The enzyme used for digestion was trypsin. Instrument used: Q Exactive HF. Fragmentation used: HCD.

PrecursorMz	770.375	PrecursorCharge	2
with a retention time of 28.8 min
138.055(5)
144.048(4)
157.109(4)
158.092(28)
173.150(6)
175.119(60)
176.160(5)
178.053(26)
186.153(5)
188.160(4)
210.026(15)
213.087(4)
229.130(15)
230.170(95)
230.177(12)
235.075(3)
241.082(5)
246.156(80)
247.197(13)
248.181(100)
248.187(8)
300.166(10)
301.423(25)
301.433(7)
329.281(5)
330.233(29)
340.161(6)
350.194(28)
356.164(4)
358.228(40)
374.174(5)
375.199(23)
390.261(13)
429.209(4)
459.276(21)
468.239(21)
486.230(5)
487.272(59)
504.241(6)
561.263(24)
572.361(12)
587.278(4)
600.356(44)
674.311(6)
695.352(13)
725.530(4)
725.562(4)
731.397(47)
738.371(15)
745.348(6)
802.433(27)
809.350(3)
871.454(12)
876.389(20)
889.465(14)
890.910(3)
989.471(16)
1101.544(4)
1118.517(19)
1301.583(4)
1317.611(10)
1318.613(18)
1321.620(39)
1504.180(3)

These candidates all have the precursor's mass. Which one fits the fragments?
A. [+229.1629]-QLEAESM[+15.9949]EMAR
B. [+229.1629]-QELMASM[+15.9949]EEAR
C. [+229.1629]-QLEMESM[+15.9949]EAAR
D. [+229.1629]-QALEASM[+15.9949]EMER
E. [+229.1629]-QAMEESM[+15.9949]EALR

B.

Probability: 99%
Assignments:
175.119,y1
246.156,y2
375.199,y3
504.241,y4
809.350,y7
358.228,b1
487.272,b2
600.356,b3
731.397,b4
802.433,b5
889.465,b6
157.109,y1-H2O
158.092,y1-NH3
229.130,y2-NH3
486.230,y4-H2O
587.278,y5-CH4SO
674.311,y6-CH4SO
745.348,y7-CH4SO
876.389,y8-CH4SO
989.471,y9-CH4SO
1118.517,y10-CH4SO
871.454,b6-H2O
1101.544,b8-CH4SO
330.233,a1
459.276,a2
572.361,a3
738.371,p-CH4SO++
235.075,internal SM[+15.9949]
356.164,internal ELM-H2O
374.174,internal ELM
230.170,tag ion